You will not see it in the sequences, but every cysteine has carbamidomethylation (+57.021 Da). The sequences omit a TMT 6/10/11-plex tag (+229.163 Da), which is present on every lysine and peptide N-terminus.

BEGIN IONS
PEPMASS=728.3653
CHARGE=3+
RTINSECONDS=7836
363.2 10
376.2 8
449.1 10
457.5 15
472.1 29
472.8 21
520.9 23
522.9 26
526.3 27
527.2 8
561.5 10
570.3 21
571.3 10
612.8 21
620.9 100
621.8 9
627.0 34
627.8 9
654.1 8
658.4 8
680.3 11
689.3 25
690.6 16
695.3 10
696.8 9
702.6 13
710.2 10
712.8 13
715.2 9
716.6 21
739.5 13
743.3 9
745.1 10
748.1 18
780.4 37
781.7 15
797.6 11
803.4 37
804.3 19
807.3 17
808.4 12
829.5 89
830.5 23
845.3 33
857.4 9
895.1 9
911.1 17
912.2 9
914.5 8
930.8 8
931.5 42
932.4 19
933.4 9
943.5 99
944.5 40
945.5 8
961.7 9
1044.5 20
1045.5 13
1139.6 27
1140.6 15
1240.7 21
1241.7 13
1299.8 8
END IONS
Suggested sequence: LCYNYPVIQNYYTSR (0.99)
Modified residues: only the fixed ones; Share of listed intensity explained: 63%; Backbone bonds with an ion: 9 of 14; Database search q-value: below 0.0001; Species: Homo sapiens; Precursor neutral mass: 2182.074 Da; Stretches of unproven order: L1-N4, P6-V7, S14-R15
Ions assigned:
ion	m/z
y(3)	363.2
y(8)++	522.9
y(4)	526.3
y(4) M+1	527.2
b(7)-H2O++	561.5
b(7)++	570.3
y(10)++	620.9
b(8)++	627.0
y(5)	689.3
y(11)++	702.6
b(10)++	748.1
b(4)	780.4
y(6)	803.4
y(6) M+1	804.3
b(11)++	829.5
b(12)++	911.1
y(7)	931.5
y(7) M+1	932.4
b(5)	943.5
b(5) M+1	944.5
b(13)++	961.7
y(8)	1044.5
y(8) M+1	1045.5
b(7)	1139.6
b(7) M+1	1140.6
y(10)	1240.7
y(10) M+1	1241.7

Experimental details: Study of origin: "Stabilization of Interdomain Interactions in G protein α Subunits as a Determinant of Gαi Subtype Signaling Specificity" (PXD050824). The sample originates from Homo sapiens. Enzymatic digestion was performed using trypsin. The mass spectrometer used was Orbitrap Fusion, with CID as the fragmentation method. Fragments were measured at unit resolution, so match them within 0.5 m/z.